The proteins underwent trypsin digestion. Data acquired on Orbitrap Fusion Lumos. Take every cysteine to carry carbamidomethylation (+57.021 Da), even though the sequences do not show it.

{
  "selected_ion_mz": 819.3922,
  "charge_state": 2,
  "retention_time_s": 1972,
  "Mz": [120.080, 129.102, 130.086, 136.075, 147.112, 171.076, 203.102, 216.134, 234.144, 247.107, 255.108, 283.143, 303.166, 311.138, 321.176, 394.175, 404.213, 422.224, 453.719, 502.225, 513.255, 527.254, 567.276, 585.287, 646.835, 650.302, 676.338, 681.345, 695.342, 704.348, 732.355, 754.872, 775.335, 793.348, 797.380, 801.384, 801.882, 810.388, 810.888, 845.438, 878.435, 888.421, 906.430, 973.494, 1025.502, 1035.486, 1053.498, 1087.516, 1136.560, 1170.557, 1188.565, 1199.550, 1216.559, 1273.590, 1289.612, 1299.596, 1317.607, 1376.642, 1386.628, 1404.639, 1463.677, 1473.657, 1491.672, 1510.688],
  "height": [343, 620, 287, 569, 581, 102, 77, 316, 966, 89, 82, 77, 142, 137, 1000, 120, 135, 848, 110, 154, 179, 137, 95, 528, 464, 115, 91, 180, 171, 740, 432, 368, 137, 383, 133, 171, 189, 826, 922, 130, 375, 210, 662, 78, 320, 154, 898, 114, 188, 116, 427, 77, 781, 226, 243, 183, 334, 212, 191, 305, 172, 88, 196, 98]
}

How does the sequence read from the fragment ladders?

With m/z 819.3922 and charge 2+, the precursor has a neutral mass of 1636.770 Da.

y series (read from the C-terminus; start 19.018, water plus a proton):
y1 147.112: +128.094 = K
y2 234.144: +87.032 = S
y3 321.176: +87.032 = S
y4 422.224: +101.048 = T
y5 585.287: +163.063 = Y
y6 732.355: +147.068 = F
y7 845.438: +113.083 = L/I
y8 973.494: +128.056 = Q
y9 1136.560: +163.066 = Y
Remaining mass between the last y ion and MH+: 501.22 = a gap, not read here

b ions read from the N-terminal end; the starting point is a proton (1.007):
b 502.225: +501.218 = a gap, not read here
b 793.348: +291.123 = possibly Q + Y (order not shown)
b 906.430: +113.082 = L/I
b 1053.498: +147.068 = F
b 1216.559: +163.061 = Y
b 1317.607: +101.048 = T
b 1404.639: +87.032 = S
b 1491.672: +87.033 = S
Subtracting water and the last b ion from MH+: 128.09 = K

That gives <gap 501.218>YQLFYTSSK; these steps do not settle the rest. L = Leu or Ile.

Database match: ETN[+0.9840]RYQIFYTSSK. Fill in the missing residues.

501.218 = ETN[+0.9840]R (calculated 501.218)
The peptide's calculated mass is 1636.773 Da.

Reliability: 99%
Peaks accounted for:
| m/z | ion |
|---|---|
| 147.112 | y1 |
| 234.144 | y2 |
| 321.176 | y3 |
| 422.224 | y4 |
| 585.287 | y5 |
| 732.355 | y6 |
| 845.438 | y7 |
| 973.494 | y8 |
| 1136.560 | y9 |
| 646.835 | y10^2 |
| 704.348 | y11^2 |
| 754.872 | y12^2 |
| 502.225 | b4 |
| 793.348 | b6 |
| 906.430 | b7 |
| 453.719 | b7^2 |
| 1053.498 | b8 |
| 527.254 | b8^2 |
| 1216.559 | b9 |
| 1317.607 | b10 |
| 1404.639 | b11 |
| 1491.672 | b12 |
| 129.102 | y1-H2O |
| 130.086 | y1-NH3 |
| 216.134 | y2-H2O |
| 303.166 | y3-H2O |
| 404.213 | y4-H2O |
| 567.276 | y5-H2O |
| 695.342 | y11-H2O^2 |
| 775.335 | b6-H2O |
| 888.421 | b7-H2O |
| 1035.486 | b8-H2O |
| 1299.596 | b10-H2O |
| 650.302 | b10-H2O^2 |
| 1386.628 | b11-H2O |
| 1473.657 | b12-H2O |
| 203.102 | a2 |
| 878.435 | a7 |
| 1025.502 | a8 |
| 1188.565 | a9 |
| 1289.612 | a10 |
| 1376.642 | a11 |
| 1463.677 | a12 |
| 810.388 | precursor-H2O^2 |
| 283.143 | int(FY-CO) |
| 311.138 | int(FY) |
| 120.080 | immonium F |
| 136.075 | immonium Y |
| 810.888 | precursor-H2O^2 13C |